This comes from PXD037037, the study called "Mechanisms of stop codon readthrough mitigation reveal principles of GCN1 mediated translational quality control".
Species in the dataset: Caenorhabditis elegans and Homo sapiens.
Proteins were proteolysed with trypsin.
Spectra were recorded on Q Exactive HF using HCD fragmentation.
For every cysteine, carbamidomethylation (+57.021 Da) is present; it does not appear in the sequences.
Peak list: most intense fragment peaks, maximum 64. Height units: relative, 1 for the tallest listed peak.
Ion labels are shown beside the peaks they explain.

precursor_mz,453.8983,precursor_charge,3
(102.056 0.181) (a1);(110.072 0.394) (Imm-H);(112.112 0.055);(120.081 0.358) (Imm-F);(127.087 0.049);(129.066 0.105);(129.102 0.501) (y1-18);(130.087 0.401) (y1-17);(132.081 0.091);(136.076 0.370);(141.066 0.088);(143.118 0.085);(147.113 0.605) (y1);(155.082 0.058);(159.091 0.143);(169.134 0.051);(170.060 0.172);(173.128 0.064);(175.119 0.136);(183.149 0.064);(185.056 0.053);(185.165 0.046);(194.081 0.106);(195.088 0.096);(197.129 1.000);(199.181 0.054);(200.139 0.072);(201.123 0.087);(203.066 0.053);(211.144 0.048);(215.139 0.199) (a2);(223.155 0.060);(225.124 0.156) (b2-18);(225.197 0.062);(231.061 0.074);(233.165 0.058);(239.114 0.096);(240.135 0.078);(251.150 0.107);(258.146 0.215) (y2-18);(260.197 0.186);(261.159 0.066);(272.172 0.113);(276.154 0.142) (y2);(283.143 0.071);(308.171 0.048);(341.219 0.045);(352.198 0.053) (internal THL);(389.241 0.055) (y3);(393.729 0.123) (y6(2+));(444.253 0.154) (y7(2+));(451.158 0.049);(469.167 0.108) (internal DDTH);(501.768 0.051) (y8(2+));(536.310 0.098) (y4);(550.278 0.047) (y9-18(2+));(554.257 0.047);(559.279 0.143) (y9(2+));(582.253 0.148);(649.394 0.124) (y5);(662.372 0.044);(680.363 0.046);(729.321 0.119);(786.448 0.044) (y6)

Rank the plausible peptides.
1. ELDDTHLFIEK, probability 99%